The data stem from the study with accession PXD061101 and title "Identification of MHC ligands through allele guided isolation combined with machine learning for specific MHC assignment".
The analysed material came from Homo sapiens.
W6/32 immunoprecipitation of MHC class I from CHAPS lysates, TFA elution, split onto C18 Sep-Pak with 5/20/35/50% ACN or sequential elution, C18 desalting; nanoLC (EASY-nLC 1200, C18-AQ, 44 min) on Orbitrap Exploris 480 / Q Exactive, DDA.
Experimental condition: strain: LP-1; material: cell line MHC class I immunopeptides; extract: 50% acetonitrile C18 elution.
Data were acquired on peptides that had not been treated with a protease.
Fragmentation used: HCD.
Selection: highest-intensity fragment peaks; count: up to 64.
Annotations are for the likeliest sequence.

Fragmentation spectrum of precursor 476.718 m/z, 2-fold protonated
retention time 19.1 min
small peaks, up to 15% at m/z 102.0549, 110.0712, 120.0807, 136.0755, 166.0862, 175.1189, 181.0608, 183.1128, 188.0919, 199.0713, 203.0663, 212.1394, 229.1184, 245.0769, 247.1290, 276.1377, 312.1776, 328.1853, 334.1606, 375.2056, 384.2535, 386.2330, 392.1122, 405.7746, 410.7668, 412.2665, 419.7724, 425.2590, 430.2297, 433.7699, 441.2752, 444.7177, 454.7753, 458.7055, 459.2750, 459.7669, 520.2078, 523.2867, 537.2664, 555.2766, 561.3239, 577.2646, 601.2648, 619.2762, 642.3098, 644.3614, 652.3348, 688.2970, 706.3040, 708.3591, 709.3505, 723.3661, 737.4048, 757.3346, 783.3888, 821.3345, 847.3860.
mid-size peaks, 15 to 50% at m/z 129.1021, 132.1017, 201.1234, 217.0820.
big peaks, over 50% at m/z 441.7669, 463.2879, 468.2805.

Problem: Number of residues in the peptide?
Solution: Its length is 8 residues.

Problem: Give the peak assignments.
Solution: y1 at 132.1017 | y2 at 247.1290 | y3 at 334.1606 | y5 at 561.3239 | y6 at 708.3591 | b2 at 245.0769 | b3 at 392.1122 | b4 at 520.2078 | b5 at 619.2762 | b6 at 706.3040 | b7 at 821.3345 | y2-H2O at 229.1184 | y6-CH4SO at 644.3614 | b5-CH4SO at 555.2766 | b5-H2O at 601.2648 | b6-CH4SO at 642.3098 | b6-H2O at 688.2970 | b7-CH4SO at 757.3346 | a2 at 217.0820 | precursor-CH4SO(2+) at 444.7177 | int. M[Oxidation]KV at 375.2056 | int. KVSD at 430.2297 | imm. E at 102.0549

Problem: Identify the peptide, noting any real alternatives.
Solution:
  DEM[Oxidation]KVSDL - 99%